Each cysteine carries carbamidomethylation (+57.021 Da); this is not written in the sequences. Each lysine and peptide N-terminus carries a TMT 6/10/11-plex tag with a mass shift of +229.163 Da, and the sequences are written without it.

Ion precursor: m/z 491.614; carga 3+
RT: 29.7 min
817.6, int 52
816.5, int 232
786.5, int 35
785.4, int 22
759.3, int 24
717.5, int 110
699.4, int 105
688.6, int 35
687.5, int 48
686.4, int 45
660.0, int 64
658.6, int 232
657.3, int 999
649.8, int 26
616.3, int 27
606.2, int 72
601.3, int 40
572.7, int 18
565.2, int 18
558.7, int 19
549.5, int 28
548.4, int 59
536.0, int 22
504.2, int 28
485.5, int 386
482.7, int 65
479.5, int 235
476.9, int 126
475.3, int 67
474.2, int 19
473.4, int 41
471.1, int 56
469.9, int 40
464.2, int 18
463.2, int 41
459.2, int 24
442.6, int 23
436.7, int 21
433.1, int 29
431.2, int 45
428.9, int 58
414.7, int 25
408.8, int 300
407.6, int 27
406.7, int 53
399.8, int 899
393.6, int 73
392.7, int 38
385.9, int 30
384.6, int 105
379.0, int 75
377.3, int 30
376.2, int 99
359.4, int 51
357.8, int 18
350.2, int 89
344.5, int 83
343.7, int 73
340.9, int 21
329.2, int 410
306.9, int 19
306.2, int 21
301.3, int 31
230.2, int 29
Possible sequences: {"ATTLTVPEQQR": "98%"}
Modified residues: only the fixed ones
Backbone bonds with an ion: 5 of 10
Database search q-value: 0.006
From protein: Regulating synaptic membrane exocytosis protein 1 (Rims1, Q99NE5)
Protein positions: 770-780
Measured neutral mass: 1471.820 Da
Peaks accounted for: 301.3 (b1); 329.2 (y5++); 350.2 (b5-H2O++); 399.8 (b6-H2O++); 408.8 (b6++); 431.2 (y3); 475.3 (a3); 476.9 (y8-H2O++); 616.3 (b4); 657.3 (y5); 699.4 (b5-H2O); 717.5 (b5); 816.5 (b6); 817.6 (b6 iso1)

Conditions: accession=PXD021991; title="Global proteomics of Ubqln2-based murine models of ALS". Species in the dataset: Homo sapiens and Mus musculus. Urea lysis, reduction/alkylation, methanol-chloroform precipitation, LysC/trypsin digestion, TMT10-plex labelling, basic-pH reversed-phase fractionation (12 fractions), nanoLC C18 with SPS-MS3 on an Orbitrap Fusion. Peptides were produced with trypsin as the protease. Fragmentation: CID. Fragment masses are of low resolution, good to about 0.5 m/z.